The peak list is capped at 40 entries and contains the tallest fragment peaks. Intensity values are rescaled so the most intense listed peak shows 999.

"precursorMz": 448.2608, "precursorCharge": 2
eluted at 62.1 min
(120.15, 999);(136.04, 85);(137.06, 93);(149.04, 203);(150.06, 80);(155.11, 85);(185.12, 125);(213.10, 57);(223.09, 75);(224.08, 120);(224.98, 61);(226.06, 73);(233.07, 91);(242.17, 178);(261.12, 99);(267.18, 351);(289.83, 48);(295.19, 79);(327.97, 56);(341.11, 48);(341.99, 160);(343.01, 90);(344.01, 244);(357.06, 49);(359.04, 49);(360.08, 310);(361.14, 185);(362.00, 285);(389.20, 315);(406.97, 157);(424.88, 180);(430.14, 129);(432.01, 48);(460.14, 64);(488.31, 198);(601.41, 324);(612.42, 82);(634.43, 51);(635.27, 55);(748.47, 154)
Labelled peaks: y1 +K(+8) = 155.11; y2 +S = 242.17; y3 +F = 389.20; y4 +V = 488.31; y5 +L = 601.41; y6 +F = 748.47; b2 +FF = 295.19; y1-H2O = 137.06; y2-H2O = 224.08; a2 = 267.18
Sequence: FFLVFSK(+8)
Confidence in the match: 99%
Elemental formula: C41[13C]6H66N6[15N]2O9; Error: -2.7 ppm; Neutral mass: 894.507 Da; Residues the ladder does not order: none

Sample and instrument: Origin (species): Homo sapiens. Conditions of this sample: strain: HEK293 Flp-In T-REx; material: whole cell lysate; medium: SILAC DMEM high glucose with 10% dialyzed FBS; time: 72 h after siRNA transfection; silac mix: TRABD siRNA versus non-targeting siRNA. Digestion was done with trypsin. Run on Orbitrap Ascend, fragmented with HCD. Expect fragment mass errors of up to 0.5 m/z.